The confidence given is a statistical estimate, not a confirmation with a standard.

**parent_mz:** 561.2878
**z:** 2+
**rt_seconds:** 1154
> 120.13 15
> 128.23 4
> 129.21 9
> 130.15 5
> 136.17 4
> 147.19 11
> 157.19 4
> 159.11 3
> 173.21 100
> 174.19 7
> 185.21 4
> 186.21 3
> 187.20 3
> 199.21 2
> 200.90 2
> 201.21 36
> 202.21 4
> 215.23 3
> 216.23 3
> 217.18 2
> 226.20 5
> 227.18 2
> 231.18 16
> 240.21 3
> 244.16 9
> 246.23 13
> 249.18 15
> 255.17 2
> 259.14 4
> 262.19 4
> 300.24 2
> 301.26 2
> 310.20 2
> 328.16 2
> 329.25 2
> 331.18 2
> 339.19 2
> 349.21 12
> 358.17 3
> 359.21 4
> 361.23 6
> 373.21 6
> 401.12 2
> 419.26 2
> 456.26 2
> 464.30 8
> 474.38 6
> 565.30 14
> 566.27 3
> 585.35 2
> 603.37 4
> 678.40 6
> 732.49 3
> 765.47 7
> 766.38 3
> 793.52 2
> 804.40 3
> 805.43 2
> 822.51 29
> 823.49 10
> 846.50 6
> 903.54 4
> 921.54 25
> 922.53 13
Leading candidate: SIVGSLTDSDK 0.99
Mods: none
Calculated mass: 1120.5612 Da
Mass error: -0.1 ppm
Bond coverage: 9 of 10
Neutral mass: 1120.561 Da
Order taken from the database: S1-I2
Annotation: y1 147.19, y2 262.19, y3 349.21, y4 464.30, y5 565.30, y6 678.40, y7 765.47, y8 822.51, y9 921.54, b2 201.21, b3 300.24, y1-H2O 129.21, y2-H2O 244.16, y8-H2O 804.40, y9-H2O 903.54, a2 173.21, a4 329.25, y5 M+1 566.27, y7 M+1 766.38, y8 M+1 823.49, y9 M+1 922.53

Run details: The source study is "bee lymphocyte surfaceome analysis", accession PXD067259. Taxon: Apis mellifera. The sample: material: hemocytes; extract: cell-surface tryptic shaving peptides. Cleaved with trypsin. Instrument used: Orbitrap Exploris 240. Fragmentation used: HCD. Low-resolution MS/MS; allow 0.5 m/z on fragment masses.